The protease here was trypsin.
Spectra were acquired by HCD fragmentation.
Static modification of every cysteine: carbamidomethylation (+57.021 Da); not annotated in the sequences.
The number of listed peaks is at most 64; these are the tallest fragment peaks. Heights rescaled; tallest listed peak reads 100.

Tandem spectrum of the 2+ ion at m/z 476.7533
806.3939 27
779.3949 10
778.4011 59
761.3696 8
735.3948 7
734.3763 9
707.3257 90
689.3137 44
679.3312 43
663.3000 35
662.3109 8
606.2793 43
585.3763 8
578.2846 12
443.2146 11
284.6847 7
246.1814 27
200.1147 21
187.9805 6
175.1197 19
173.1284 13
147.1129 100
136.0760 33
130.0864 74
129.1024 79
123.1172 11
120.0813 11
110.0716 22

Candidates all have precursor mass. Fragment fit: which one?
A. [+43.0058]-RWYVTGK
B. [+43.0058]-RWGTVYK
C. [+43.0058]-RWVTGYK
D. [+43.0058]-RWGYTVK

D, that is, [+43.0058]-RWGYTVK. Matching b and y ions: 3 for A, 4 for B, 3 for C and 7 for D.

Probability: 0.90
Fragment annotation: 129.1024 is y1-H2O, 130.0864 is y1-NH3, 136.0760 is immonium Y, 147.1129 is y1, 200.1147 is b1, 246.1814 is y2, 443.2146 is b3, 578.2846 is a4, 606.2793 is b4, 679.3312 is a5, 689.3137 is b5-H2O, 707.3257 is b5, 778.4011 is a6, 806.3939 is b6